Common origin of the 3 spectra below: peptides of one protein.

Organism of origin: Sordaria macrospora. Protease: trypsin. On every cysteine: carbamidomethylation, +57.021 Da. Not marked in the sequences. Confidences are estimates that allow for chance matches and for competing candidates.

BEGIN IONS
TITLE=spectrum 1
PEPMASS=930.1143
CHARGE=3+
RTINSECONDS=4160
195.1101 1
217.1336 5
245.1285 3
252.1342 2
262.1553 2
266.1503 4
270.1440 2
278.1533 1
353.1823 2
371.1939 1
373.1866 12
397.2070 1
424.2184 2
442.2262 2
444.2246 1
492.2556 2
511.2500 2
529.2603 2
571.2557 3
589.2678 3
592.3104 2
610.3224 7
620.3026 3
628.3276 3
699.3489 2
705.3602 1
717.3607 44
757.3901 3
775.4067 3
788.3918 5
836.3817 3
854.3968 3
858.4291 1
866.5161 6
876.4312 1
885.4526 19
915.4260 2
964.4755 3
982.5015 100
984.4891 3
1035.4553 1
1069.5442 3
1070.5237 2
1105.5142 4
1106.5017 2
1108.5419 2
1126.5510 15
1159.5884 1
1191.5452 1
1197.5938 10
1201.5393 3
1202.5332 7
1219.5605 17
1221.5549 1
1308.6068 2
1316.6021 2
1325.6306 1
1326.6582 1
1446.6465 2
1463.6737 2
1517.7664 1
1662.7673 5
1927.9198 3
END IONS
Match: TPATASVFTNDNPFQAGSPPAPPSSAMK
Confidence in the match: very strong, 99%
Identified fragments: 217.1336 is internal-PF-CO; 245.1285 is internal-PF; 252.1342 is b3-H2O; 266.1503 is internal-PPA; 270.1440 is b3; 278.1533 is y2; 353.1823 is b4-H2O; 371.1939 is b4; 373.1866 is internal-PFQ; 424.2184 is b5-H2O; 442.2262 is b5; 444.2246 is internal-PFQA; 511.2500 is b6-H2O; 529.2603 is b6; 571.2557 is internal-PPSSAM; 610.3224 is b7-H2O; 620.3026 is y6; 628.3276 is b7; 699.3489 is y7-H2O; 717.3607 is y7; 757.3901 is b8-H2O; 775.4067 is b8; 788.3918 is y8; 858.4291 is b9-H2O; 876.4312 is b9; 885.4526 is y9; 964.4755 is y10-H2O; 982.5015 is y10; 1069.5442 is y11; 1105.5142 is b11; 1108.5419 is y12-H2O; 1126.5510 is y12; 1197.5938 is y13; 1201.5393 is b12-H2O; 1202.5332 is b12-NH3; 1219.5605 is b12; 1308.6068 is y14-NH3; 1316.6021 is b13; 1325.6306 is y14; 1446.6465 is b14-NH3; 1463.6737 is b14; 1662.7673 is b16

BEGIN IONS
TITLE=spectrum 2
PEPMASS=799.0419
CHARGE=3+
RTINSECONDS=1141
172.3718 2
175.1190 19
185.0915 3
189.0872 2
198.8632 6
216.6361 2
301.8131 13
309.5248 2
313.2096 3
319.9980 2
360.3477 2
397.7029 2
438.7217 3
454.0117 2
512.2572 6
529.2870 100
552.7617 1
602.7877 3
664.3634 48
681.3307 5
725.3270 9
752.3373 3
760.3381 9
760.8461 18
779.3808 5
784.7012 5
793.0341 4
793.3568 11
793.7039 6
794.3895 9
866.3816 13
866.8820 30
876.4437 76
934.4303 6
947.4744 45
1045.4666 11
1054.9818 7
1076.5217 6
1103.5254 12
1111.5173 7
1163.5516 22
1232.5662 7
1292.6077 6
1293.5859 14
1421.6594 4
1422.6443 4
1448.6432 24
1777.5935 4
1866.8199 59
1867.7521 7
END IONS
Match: RRTDGPQYEESEAPDTTSSIR
Confidence in the match: very strong, 99%
Identified fragments: 175.1190 is y1; 189.0872 is internal-TS; 313.2096 is b2; 397.7029 is b7-NH3^2+; 438.7217 is y8^2+; 512.2572 is b4-NH3; 529.2870 is b4; 664.3634 is y6; 760.3381 is b13^2+; 779.3808 is y7; 793.0341 is prec-H2O^3+; 793.3568 is prec-NH3^3+; 794.3895 is b7-NH3; 866.3816 is b15^2+; 876.4437 is y8; 947.4744 is y9; 1045.4666 is b19-H2O^2+; 1076.5217 is y10; 1103.5254 is b9; 1163.5516 is y11; 1232.5662 is b10; 1292.6077 is y12; 1448.6432 is b12; 1866.8199 is y17

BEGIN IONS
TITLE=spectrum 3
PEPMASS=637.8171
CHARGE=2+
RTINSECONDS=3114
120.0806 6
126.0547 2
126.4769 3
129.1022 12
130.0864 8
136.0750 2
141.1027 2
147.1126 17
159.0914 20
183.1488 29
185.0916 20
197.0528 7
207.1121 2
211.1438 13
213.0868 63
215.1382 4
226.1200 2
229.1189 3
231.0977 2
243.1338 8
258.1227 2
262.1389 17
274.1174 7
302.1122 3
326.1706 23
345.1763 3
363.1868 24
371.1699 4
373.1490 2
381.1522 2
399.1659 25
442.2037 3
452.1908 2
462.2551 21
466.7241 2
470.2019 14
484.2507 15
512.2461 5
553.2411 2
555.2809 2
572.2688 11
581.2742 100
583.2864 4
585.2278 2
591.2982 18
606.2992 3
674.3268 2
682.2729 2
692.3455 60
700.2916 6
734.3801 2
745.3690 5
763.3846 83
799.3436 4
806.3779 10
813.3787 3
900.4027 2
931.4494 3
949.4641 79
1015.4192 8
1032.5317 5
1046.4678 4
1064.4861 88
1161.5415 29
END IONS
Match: LPDWATEVTDK
Confidence in the match: very strong, 99%
Identified fragments: 129.1022 is y1-H2O; 130.0864 is y1-NH3; 147.1126 is y1; 159.0914 is imm(W); 183.1488 is a2; 185.0916 is internal-PD-CO; 211.1438 is b2; 213.0868 is internal-PD; 229.1189 is internal-EV; 231.0977 is internal-TE; 258.1227 is internal-WA; 262.1389 is y2; 274.1174 is internal-DW-CO; 302.1122 is internal-DW; 326.1706 is b3; 345.1763 is y3-H2O; 363.1868 is y3; 373.1490 is internal-DWA; 399.1659 is internal-PDW; 462.2551 is y4; 466.7241 is y8-NH3^2+; 470.2019 is internal-PDWA; 512.2461 is b4; 572.2688 is y10-H2O^2+; 581.2742 is y10^2+; 583.2864 is b5; 591.2982 is y5; 692.3455 is y6; 700.2916 is internal-PDWATE; 745.3690 is y7-H2O; 763.3846 is y7; 813.3787 is b7; 931.4494 is y8-H2O; 949.4641 is y8; 1064.4861 is y9; 1161.5415 is y10

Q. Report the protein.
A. Sister chromatid separation protein (SMACR_02771, A0A8S8ZVF6).

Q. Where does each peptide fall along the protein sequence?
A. TPATASVFTNDNPFQAGSPPAPPSSAMK (197-224), RRTDGPQYEESEAPDTTSSIR (250-270), LPDWATEVTDK (406-416).

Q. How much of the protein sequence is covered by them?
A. 7% coverage, from 60 of 831 residues.